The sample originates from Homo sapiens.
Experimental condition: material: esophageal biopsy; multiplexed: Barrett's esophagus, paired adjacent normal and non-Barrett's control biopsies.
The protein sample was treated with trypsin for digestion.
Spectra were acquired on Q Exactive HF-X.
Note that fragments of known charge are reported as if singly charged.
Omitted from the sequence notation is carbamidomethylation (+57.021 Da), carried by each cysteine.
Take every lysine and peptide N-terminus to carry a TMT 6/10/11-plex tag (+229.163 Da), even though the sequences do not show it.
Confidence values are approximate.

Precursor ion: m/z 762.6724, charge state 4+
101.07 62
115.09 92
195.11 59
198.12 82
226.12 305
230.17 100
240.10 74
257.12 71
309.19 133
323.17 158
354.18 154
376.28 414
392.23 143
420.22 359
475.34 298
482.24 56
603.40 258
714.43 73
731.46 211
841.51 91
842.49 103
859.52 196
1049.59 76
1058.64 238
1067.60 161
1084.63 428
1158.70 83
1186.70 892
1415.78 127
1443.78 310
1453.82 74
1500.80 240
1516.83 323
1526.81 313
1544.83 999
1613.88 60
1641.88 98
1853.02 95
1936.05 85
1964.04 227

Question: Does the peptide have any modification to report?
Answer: No modification to report.

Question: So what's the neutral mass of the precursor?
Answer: By the relation M = (m/z − 1.00728) × 4, M is 3046.660 Da.

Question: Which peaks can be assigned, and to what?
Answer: [(101.07, "imm Q"), (195.11, "PP internal"), (198.12, "QP-CO internal"), (226.12, "QP internal"), (230.17, "intact tag"), (257.12, "QQ internal"), (323.17, "PPQ internal"), (354.18, "QPQ internal"), (376.28, "y1"), (420.22, "PPPQ internal"), (475.34, "y2"), (482.24, "QPQQ internal"), (603.40, "y3"), (714.43, "y4-NH3"), (731.46, "y4"), (842.49, "y5-NH3"), (859.52, "y5"), (1058.64, "b5"), (1067.60, "y7-NH3"), (1084.63, "y7"), (1158.70, "a6"), (1186.70, "b6"), (1415.78, "a8"), (1443.78, "b8"), (1516.83, "a9"), (1526.81, "b9-H2O"), (1544.83, "b9"), (1613.88, "a10"), (1641.88, "b10"), (1936.05, "a13"), (1964.04, "b13")]

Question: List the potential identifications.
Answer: SQQQKQPCTPPPQPQQQQVK
Confidence: confident, 99%
Other candidates: n/a

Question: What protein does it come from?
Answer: Cornifin-A (SPRR1A, P35321), residues 3 to 22.

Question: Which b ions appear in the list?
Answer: b5, b6, b8, b9, b10 and b13.